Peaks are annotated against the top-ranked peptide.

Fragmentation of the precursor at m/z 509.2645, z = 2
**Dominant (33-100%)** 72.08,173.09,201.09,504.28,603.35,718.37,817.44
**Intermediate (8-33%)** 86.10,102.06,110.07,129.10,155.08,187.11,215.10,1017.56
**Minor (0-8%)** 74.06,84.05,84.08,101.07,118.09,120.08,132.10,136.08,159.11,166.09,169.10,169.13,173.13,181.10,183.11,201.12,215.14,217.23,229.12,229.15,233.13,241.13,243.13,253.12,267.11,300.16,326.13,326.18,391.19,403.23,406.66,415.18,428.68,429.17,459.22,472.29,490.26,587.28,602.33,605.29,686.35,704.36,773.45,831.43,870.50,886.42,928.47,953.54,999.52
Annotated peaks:
- 132.10: y1 +I
- 403.23: y3 +RD
- 504.28: y4 +T
- 603.35: y5 +V
- 718.37: y6 +D
- 817.44: y7 +V
- 201.09: b2 +AE
- 300.16: b3 +V
- 415.18: b4 +D
- 229.12: y2-H2O
- 928.47: y8-H2O
- 173.09: a2
- 173.13: int(VT-CO)
- 183.11: int(VT-H2O)
- 187.11: int(VD-CO)
- 201.12: int(VT)
- 215.10: int(VD)
- 72.08: immonium V
- 74.06: immonium T
- 84.05: immonium E-H2O
- 86.10: immonium L/I
- 102.06: immonium E
Proposed peptide: AEVDVTRDI - 99%
Modifications: none | Calculated monoisotopic mass: 1016.5138 Da | Intensity explained: 77% | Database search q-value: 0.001 | Source protein: Parafibromin (CDC73, Q6P1J9) | Position in protein: 216-224 | Organism: Homo sapiens

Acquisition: organism=Homo sapiens. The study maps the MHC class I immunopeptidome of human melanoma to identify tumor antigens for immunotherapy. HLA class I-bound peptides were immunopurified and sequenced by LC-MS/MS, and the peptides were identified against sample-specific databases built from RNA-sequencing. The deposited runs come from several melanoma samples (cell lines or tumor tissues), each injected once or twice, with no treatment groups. Conditions of this sample: extract: MHC class I immunoprecipitated peptides. The samples were not digested with a protease. Instrument | orbitrap.